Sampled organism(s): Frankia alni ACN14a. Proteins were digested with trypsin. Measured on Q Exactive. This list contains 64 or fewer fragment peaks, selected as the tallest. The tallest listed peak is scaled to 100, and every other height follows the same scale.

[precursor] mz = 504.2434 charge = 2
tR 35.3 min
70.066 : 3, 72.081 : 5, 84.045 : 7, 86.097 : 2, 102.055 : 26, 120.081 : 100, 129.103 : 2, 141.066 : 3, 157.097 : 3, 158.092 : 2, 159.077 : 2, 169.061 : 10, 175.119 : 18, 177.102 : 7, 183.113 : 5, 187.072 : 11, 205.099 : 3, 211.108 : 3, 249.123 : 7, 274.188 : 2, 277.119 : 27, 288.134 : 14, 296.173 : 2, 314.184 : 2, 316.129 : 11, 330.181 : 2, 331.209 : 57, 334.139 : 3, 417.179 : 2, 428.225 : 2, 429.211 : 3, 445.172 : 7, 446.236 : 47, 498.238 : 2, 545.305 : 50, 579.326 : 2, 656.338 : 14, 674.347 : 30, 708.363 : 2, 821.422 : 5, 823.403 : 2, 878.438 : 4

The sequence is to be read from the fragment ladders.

Precursor neutral mass is 1006.472 Da (m/z 504.2434, charge state 2+).

The y series goes from the C-terminus, and its starting value is water plus a proton (19.018):
y1 175.119: +156.101 = R
y2 274.188: +99.069 = V
y3 331.209: +57.021 = G
y4 446.236: +115.027 = D
y5 545.305: +99.069 = V
y6 674.347: +129.042 = E
y7 821.422: +147.075 = F
y8 878.438: +57.016 = G
Going from the last y ion to the whole peptide (MH+): 129.04 = E

b ions, from the N-terminus, starting at a proton (1.007):
b? 187.072: +186.065 = maybe W, or A + D, or E + G; order not shown
b? 334.139: +147.067 = F

Result: EGFEVDGVR, 1006.472 Da (calculated).

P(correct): 0.99
Matched peaks:
* 120.08 = F immonium
* 331.21 = y3
* 545.31 = y5
* 446.24 = y4
* 674.35 = y6
* 277.12 = internal-FE
* 102.06 = a1
* 175.12 = y1
* 656.34 = y6-18
* 316.13 = b3-18
* 187.07 = b2
* 169.06 = b2-18
* 445.17 = b4-18
* 177.10 = internal-GF-28
* 249.12 = internal-FE-28
* 84.05 = E-18 immonium
* 72.08 = V immonium
* 821.42 = y7
* 878.44 = y8
* 334.14 = b3
* 205.10 = internal-GF
* 157.10 = internal-GV
* 429.21 = y4-17
* 158.09 = y1-17
* 159.08 = a2
* 314.18 = y3-17
* 274.19 = y2
* 129.10 = internal-GV-28
* 428.23 = y4-18